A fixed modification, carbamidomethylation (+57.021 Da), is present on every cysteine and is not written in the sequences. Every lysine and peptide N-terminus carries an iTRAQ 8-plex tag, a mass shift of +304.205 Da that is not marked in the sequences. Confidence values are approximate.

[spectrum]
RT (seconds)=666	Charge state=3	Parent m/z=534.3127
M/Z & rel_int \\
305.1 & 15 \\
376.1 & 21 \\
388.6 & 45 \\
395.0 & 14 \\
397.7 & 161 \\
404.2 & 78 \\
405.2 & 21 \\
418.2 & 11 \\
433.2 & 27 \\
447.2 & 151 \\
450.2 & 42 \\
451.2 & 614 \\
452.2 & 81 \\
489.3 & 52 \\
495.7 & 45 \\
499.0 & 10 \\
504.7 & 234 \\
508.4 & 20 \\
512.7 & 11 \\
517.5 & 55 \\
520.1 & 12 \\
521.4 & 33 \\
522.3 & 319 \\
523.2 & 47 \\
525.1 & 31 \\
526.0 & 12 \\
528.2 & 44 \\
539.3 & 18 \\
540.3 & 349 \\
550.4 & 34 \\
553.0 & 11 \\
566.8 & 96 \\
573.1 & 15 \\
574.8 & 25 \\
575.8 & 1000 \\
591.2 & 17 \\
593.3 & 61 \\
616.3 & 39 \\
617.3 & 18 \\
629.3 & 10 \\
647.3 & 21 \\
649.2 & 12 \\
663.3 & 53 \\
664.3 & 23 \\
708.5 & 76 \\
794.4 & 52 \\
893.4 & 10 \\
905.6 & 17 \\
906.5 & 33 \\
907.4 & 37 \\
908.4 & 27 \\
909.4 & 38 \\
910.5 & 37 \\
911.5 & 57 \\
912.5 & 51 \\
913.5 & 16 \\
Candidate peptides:
1. AKAEAAEFR (0.75)
Precursor neutral mass: 1599.916 Da
Interpreted peaks: 397.7: y7^2, 451.2: y3, 452.2: y3 13C, 504.7: b4^2, 522.3: y4, 523.2: y4 13C, 540.3: b5^2, 566.8: b6-18^2, 575.8: b6^2, 593.3: y5

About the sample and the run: The specimen is from Saccharomyces cerevisiae. The study presents a quality control platform for isobaric-tag (TMTpro) quantification built on a Triple Knock-Out yeast digest standard, in which knockout channels reveal ratio compression from ion interference. Labelled standard digests are acquired with different acquisition methods to compare interference and instrument performance. Digest: trypsin. Fragment ions were generated by CID. Fragments were measured at unit resolution, so match them within 0.5 m/z.